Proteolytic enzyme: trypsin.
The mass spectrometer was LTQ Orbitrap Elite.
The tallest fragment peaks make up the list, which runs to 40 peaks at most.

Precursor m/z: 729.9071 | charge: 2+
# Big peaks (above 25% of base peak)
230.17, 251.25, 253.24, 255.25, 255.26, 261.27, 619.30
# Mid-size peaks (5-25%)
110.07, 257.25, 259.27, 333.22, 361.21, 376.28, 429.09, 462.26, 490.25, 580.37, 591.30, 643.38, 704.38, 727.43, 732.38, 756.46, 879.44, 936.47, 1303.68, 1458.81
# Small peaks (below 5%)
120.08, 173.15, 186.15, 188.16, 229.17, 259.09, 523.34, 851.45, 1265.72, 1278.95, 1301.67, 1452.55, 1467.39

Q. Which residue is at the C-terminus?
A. K (lysine).

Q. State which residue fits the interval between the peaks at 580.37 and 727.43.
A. Between the peaks lies a gap of 147.06, matching phenylalanine (F), for which the residue mass is 147.07.

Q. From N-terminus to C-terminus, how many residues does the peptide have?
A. Residues: 8.

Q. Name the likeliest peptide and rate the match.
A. [TMT6plex]-MEELFGFK[TMT6plex] - 0.99

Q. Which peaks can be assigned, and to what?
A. 120.08 immonium F | 230.17 whole tag | 333.22 a1 | 361.21 b1 | 376.28 y1 | 462.26 a2 | 490.25 b2 | 523.34 y2 | 580.37 y3 | 591.30 a3 | 619.30 b3 | 704.38 a4 | 727.43 y4 | 732.38 b4 | 851.45 a5 | 879.44 b5 | 936.47 b6 | 1458.81 p

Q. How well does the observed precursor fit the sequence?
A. The m/z calculates to 729.9070, so the error is +0.2 ppm.